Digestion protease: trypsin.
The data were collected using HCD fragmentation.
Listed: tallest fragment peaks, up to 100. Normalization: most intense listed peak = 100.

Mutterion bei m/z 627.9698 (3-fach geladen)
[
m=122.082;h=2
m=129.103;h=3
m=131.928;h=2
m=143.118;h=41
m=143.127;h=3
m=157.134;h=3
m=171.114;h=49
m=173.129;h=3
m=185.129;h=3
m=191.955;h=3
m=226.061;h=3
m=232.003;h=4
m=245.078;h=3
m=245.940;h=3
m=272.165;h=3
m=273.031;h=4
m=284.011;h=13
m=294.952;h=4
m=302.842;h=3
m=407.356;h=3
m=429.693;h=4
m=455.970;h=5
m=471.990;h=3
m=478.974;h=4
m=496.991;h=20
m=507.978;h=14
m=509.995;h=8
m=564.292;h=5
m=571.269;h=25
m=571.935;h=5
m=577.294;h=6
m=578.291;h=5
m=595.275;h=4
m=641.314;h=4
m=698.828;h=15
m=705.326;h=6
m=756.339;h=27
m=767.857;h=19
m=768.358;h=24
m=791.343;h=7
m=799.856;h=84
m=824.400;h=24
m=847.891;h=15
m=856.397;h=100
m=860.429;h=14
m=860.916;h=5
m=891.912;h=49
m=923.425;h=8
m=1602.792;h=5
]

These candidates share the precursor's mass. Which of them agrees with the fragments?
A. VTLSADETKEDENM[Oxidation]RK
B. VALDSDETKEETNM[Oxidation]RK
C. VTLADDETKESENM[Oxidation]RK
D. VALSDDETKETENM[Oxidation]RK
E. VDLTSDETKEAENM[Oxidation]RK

Choose D, VALSDDETKETENM[Oxidation]RK.

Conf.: confident, 99%
Annotation: y1-H2O (129.10), a2 (143.12), internal AL-CO (157.13), b2 (171.11), internal AL (185.13), internal DE (245.08), y4 (564.29), y14³⁺ (571.27), b11²⁺ (595.28), y10²⁺ (641.31), y11²⁺ (698.83), y12²⁺ (756.34), y13-CH4SO²⁺ (767.86), y13-CH4SO²⁺ M+1 (768.36), y13-NH3²⁺ (791.34), y13²⁺ (799.86), y14-CH4SO²⁺ (824.40), y14-NH3²⁺ (847.89), y14²⁺ (856.40), y15²⁺ (891.91), y7 (923.43)